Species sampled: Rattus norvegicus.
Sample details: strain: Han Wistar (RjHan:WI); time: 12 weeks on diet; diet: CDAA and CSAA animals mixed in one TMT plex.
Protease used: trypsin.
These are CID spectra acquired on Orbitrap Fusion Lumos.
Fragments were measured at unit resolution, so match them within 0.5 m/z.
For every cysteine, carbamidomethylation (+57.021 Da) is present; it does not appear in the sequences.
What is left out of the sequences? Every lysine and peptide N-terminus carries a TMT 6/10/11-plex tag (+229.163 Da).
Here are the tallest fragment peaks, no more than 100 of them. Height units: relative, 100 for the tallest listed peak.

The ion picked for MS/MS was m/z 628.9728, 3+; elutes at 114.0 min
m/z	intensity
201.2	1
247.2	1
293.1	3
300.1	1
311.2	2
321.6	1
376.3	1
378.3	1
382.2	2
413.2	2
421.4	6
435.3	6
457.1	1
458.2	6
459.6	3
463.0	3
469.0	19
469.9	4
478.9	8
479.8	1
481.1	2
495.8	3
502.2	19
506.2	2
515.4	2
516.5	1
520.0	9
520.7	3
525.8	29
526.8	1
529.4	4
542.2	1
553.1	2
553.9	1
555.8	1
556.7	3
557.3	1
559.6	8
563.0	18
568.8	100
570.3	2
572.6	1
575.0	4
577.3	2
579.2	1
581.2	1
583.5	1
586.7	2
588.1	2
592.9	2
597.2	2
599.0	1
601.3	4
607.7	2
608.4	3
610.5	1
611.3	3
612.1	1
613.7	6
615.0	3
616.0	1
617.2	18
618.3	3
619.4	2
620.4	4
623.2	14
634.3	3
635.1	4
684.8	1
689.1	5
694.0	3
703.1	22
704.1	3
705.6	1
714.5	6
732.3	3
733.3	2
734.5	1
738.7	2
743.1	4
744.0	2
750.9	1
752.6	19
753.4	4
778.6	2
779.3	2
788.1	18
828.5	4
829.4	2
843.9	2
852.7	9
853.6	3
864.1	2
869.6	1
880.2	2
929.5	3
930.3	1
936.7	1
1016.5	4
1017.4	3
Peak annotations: 828.5 = y7, 929.5 = y8, 1016.5 = y9, 577.3 = y10^2+, 458.2 = b2, 732.3 = b4, 529.4 = b7^2+, 703.1 = b10^2+, 469.0 = b10^3+, 752.6 = b11^2+, 502.2 = b11^3+, 788.1 = b12^2+, 525.8 = b12^3+, 852.7 = b13^2+, 293.1 = y2-H2O, 568.8 = b13^3+ or b8-H2O^2+, 623.2 = precursor-H2O^3+, 733.3 = b4 isotope, 829.4 = y7 isotope, 930.3 = y8 isotope, 1017.4 = y9 isotope
Assignment: LDNCHSTPLHVAEY - 99%
Mods: only the fixed ones
Monoisotopic mass: 1883.9039 Da
Matched intensity: 55%
Cleavages seen: 9 of 13
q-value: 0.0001
From protein: Glycogen debranching enzyme (Agl, A6HVA9)
Location: 525-538
Cleavage: one end was not made by the enzyme